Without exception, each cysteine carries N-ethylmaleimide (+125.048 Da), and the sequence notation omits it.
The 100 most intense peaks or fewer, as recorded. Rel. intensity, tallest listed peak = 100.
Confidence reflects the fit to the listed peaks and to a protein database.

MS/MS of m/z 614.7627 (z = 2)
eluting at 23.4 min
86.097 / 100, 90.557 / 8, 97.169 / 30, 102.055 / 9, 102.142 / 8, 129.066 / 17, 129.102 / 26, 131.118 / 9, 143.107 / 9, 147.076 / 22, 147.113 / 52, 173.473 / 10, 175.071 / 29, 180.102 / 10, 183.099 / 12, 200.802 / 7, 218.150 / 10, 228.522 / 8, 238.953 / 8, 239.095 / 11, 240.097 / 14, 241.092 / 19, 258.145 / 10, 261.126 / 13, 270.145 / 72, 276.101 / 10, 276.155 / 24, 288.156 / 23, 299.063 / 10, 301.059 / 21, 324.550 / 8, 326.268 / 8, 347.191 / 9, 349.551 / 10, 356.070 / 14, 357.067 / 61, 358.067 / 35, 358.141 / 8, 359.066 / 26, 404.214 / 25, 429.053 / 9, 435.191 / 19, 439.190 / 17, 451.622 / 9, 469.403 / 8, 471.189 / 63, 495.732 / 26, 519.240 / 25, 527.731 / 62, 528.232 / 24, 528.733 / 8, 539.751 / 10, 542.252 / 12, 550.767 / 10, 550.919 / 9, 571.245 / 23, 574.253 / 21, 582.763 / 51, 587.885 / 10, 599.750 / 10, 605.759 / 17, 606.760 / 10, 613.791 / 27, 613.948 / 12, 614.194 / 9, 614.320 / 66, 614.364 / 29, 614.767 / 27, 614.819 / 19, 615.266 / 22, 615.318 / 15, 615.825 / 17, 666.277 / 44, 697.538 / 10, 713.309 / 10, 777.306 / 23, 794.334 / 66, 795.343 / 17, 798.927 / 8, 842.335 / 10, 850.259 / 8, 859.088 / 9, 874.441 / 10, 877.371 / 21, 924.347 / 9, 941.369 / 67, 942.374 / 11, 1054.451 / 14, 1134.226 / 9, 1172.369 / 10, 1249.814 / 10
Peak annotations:
- y1, 147.11
- y2, 276.16
- y3, 347.19
- y4, 404.21
- y5, 519.24
- y6, 666.28
- y7, 794.33
- y8, 941.37
- y8²⁺, 471.19
- y9, 1054.45
- y9²⁺, 527.73
- y10²⁺, 571.25
- b2, 175.07
- b3, 288.16
- b4, 435.19
- y1-H2O, 129.10
- y2-H2O, 258.15
- y7-NH3, 777.31
- y8-CH4SO, 877.37
- y8-NH3, 924.35
- y8-CH4SO²⁺, 439.19
- y9-CH4SO²⁺, 495.73
- b3-H2O, 270.15
- a2, 147.08
- p-CH4SO²⁺, 582.76
- p-H2O²⁺, 605.76
- p²⁺, 614.77
- GA internal, 129.07
- LM[+15.9949] internal, 261.13
- M[+15.9949]Q internal, 276.10
- imm. L/I, 86.10
- imm. E, 102.06
- y9²⁺+i, 528.23
- y9²⁺+2i, 528.73
- p²⁺+i, 615.27
- y7+i, 795.34
- y8+i, 942.37
Possible peptides:
1. SSLM[+15.9949]QM[+15.9949]DGAEK (high)
Elemental formula: C47H81N13O21S2 | Calculated monoisotopic mass: 1227.5111 Da | Share of listed intensity explained: 58% | Species: Drosophila melanogaster | Order not shown by the fragments: none

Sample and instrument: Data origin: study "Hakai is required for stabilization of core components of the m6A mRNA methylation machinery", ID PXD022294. Species of origin: Drosophila melanogaster. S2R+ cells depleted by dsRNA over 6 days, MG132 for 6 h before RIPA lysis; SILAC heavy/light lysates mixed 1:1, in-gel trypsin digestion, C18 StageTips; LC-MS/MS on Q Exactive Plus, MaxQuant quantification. Conditions of this sample: strain: S2R+; material: cells; genotype: control knockdown (lacZ dsRNA). Digest: trypsin. Recorded with HCD fragmentation (instrument: Q Exactive Plus).